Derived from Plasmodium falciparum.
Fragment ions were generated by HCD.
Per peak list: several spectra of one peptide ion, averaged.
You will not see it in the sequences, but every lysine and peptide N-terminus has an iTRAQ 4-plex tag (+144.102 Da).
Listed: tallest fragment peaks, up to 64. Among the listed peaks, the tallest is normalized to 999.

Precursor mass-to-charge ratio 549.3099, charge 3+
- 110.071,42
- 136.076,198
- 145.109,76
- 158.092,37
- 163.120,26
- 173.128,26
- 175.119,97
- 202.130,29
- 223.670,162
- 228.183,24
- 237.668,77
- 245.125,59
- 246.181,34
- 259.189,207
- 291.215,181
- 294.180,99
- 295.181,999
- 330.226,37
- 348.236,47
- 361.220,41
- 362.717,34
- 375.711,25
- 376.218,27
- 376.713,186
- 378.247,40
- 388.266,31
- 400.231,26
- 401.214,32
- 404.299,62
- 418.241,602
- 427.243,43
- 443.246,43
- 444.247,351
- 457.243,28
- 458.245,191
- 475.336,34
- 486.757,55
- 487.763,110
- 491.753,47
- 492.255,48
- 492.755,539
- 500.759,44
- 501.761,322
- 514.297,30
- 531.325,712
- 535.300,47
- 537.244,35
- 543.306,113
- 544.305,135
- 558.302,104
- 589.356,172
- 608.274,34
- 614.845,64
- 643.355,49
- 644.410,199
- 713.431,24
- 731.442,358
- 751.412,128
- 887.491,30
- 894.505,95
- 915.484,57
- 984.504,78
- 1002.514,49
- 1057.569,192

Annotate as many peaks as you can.
175.119 y1, 361.220 y3, 418.241 y4, 531.325 y5, 644.410 y6, 731.442 y7, 894.505 y8, 1057.569 y9, 202.130 b1, 237.668 b2++, 589.356 b3, 295.181 b3++, 376.713 b4++, 915.484 b5, 458.245 b5++, 1002.514 b6, 501.761 b6++, 558.302 b7++, 614.845 b8++, 643.355 b9++, 158.092 y1-NH3, 245.125 y2-NH3, 400.231 y4-H2O, 401.214 y4-NH3, 514.297 y5-NH3, 713.431 y7-H2O, 984.504 b6-H2O, 492.755 b6-H2O++, 887.491 a5, 543.306 p-H2O+++, 136.076 immonium Y, 145.109 intact tag

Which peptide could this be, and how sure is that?
GKDYYSILGVSR (firm)

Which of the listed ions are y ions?
y1, y3, y4, y5, y6, y7, y8 and y9.